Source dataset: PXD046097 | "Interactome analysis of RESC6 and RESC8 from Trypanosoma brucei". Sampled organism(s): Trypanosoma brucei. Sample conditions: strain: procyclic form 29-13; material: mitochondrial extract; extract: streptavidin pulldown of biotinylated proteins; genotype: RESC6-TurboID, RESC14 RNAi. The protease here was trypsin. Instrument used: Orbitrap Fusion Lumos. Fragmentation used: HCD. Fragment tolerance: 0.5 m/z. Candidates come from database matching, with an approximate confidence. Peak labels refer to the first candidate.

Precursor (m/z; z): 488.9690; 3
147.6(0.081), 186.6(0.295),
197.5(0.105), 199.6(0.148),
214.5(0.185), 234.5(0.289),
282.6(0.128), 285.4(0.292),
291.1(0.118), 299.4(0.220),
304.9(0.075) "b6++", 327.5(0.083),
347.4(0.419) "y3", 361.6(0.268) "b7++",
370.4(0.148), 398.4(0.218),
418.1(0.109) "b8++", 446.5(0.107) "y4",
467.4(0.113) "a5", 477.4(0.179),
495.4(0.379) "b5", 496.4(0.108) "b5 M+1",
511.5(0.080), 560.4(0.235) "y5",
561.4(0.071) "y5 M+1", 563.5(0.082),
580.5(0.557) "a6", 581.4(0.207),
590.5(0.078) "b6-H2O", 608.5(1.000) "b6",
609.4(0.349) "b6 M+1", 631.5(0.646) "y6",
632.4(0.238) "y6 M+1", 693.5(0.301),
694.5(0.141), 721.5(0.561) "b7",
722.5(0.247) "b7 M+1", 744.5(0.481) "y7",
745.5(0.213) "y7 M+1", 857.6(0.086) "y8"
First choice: GRPPSLLLANVLSK, firm, 99%
Calculated mass: 1463.8824 Da; Intensity explained: 66%; Cleavages seen: 7 of 13; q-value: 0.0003; Source protein: Uncharacterized protein (Tb08.5H5.480, Q57UJ2); Protein positions: 1108-1121; Organism: Trypanosoma brucei; Residues whose order the peaks leave open: G1-S5, L12-K14